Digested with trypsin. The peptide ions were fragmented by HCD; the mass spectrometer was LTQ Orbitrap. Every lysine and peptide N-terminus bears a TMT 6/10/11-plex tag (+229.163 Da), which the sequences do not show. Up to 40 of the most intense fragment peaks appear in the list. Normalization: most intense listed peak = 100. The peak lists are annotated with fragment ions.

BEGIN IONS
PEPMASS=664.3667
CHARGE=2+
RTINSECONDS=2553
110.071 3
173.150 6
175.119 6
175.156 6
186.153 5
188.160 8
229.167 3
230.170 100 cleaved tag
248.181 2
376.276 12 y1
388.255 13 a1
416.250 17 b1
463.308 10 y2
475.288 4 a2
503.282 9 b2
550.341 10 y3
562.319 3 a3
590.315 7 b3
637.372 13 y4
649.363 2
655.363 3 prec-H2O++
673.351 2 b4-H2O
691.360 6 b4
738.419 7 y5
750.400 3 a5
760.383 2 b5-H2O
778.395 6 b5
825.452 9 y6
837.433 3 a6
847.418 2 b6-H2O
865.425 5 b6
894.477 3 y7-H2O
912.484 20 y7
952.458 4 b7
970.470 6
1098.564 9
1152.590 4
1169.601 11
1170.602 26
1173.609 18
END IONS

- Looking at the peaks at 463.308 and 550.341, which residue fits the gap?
  The two peaks differ by 87.033; this matches serine (S), residue mass 87.032.

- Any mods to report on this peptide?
  Modifications to report: none.

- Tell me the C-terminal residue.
  The residue is lysine (K).

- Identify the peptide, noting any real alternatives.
  WSSTSSSK, probability 0.99

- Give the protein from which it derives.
  Double-strand break repair protein MRE11 (MRE11, P49959), residues 666 to 673.

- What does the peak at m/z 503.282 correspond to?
  mz=503.282; ion=b2; description=the first 2 residues (WS), charge 1+

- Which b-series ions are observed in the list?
  b1, b2, b3, b4, b5, b6 and b7.

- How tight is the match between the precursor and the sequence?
  From the calculated m/z, 664.3665, an error of +0.2 ppm follows.